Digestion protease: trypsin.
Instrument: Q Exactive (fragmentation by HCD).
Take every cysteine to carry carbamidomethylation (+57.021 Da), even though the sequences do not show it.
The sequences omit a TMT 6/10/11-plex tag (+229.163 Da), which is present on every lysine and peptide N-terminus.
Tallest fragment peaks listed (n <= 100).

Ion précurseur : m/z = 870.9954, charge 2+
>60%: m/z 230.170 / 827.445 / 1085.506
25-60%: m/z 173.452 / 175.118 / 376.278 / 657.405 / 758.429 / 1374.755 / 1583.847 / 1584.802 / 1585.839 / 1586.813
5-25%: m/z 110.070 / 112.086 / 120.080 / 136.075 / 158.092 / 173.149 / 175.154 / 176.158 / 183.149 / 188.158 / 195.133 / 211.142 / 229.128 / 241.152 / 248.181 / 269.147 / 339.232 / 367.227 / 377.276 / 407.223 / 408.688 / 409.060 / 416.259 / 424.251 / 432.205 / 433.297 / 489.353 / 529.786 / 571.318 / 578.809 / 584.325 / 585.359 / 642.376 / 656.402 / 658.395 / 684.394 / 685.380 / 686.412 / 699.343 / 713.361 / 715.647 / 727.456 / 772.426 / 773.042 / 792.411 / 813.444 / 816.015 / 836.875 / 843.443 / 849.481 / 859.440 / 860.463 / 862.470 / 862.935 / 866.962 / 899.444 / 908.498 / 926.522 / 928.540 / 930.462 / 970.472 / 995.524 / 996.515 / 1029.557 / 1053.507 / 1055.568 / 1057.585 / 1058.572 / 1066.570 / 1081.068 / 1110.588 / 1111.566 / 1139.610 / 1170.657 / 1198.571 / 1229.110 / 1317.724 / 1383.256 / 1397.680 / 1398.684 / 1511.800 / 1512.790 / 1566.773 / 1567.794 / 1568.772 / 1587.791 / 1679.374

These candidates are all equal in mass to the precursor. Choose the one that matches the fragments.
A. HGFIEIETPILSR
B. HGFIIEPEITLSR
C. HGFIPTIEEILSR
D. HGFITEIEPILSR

A.

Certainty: confident, 99%
Assigned peaks: 110.070 -> H immonium | 112.086 -> R-NH3 immonium | 120.080 -> F immonium | 158.092 -> y_1-NH3 | 175.118 -> y_1 | 230.170 -> cleaved tag | 339.232 -> a_1 | 367.227 -> b_1 | 424.251 -> b_2 | 571.318 -> b_3 | 578.809 -> b_8++ | 585.359 -> y_5 | 656.402 -> a_4 | 684.394 -> b_4 | 686.412 -> y_6 | 813.444 -> b_5 | 862.470 -> prec-NH3++ | 908.498 -> b_6-H2O | 926.522 -> b_6 | 928.540 -> y_8 | 1055.568 -> b_7 | 1057.585 -> y_9 | 1170.657 -> y_10 | 1317.724 -> y_11 | 1374.755 -> y_12